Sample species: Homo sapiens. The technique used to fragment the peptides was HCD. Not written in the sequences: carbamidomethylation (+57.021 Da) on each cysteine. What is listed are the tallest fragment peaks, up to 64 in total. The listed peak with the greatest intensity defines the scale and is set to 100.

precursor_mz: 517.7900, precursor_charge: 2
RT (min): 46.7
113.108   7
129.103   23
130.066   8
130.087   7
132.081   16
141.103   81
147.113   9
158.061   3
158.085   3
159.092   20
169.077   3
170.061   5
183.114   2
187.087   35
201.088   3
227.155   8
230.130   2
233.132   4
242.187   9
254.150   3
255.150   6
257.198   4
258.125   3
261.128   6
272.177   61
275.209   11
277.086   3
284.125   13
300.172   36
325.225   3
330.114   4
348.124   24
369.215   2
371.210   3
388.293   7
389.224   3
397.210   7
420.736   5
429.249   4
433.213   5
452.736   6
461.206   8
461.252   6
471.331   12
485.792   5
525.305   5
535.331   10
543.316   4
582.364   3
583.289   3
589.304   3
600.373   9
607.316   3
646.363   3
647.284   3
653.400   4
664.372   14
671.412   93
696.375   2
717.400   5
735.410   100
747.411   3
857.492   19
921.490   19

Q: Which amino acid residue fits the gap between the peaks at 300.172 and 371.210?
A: Gap of 71.038 observed, consistent with residue mass 71.037 for alanine (A).

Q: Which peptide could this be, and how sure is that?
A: LWAEM[+15.9949]LKK (prob. 99%)

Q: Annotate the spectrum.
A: y_6 at 735.410, y_6-CH4SO at 671.412, a_2 at 272.177, b_2 at 300.172, internal AEM[+15.9949] at 348.124, y_1-H2O at 129.103, immonium W at 159.092, y_7 at 921.490, y_7-CH4SO at 857.492, y_5 at 664.372, y_4-CH4SO at 471.331, y_2 at 275.209, y_4 at 535.331, internal LK at 242.187, y_1 at 147.113, y_5-CH4SO at 600.373, internal AEM[+15.9949]L at 461.206, y_1-NH3 at 130.087, y_3 at 388.293, y_7 2+ at 461.252, y_7-NH3 2+ at 452.736, internal M[+15.9949]L at 261.128, prec-CH4SO 2+ at 485.792, y_6-H2O at 717.400, y_2-H2O at 257.198, internal AEM[+15.9949]-H2O at 330.114, y_7-CH4SO 2+ at 429.249, internal M[+15.9949]L-CO at 233.132, internal AE at 201.088, b_5-CH4SO at 583.289, internal EM[+15.9949] at 277.086, internal WA at 258.125, b_5 at 647.284, y_5-H2O at 646.363, internal M[+15.9949]LK at 389.224, b_3 at 371.210, internal WA-CO at 230.130, b_6-CH4SO at 696.375

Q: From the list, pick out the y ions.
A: y1, y2, y3, y4, y5, y6 and y7.

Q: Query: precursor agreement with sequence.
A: Using the theoretical m/z of 517.7888, one obtains an error of +2.3 ppm.

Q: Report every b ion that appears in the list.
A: b2, b3 and b5.

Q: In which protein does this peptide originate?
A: THO complex subunit 6 (THOC6, Q86W42), residues 101 to 108.